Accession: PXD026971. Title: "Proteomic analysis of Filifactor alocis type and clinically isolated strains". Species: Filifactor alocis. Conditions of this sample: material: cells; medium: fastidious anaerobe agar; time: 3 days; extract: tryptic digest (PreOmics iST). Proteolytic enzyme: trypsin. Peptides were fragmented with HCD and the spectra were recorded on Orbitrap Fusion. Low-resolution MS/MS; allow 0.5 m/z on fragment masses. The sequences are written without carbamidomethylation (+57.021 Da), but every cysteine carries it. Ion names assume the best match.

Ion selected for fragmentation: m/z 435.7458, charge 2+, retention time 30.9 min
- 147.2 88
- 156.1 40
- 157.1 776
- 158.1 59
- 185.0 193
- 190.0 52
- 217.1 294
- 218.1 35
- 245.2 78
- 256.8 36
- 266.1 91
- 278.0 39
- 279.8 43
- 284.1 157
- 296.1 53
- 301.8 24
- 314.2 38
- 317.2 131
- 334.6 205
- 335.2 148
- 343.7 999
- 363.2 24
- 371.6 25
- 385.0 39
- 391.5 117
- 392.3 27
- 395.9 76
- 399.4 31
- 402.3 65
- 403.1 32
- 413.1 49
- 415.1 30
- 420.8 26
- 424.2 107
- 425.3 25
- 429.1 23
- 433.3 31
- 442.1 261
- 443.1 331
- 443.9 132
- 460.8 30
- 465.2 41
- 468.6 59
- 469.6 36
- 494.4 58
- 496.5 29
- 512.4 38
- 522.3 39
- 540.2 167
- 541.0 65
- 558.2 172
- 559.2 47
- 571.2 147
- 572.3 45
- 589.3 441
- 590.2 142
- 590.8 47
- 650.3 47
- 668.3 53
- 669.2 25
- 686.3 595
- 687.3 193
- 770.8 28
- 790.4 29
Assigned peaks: 147.2 y1; 157.1 a2; 185.0 b2; 266.1 y2-H2O; 284.1 y2; 343.7 y6++; 424.2 y4-H2O; 425.3 y4-H2O 13C; 429.1 b4; 442.1 y4; 571.2 y5-H2O; 589.3 y5; 590.2 y5 13C; 668.3 y6-H2O; 686.3 y6; 687.3 y6 13C
Rank 1: ALPFGTHK, 0.99
Calculated monoisotopic mass: 869.4759 Da
Precursor error: +1.3 ppm
Matched intensity: 56%
Source protein: Copper amine oxidase domain protein (HMPREF0389_01225, D6GSY8)
Residues: 522-529
Taxon: Filifactor alocis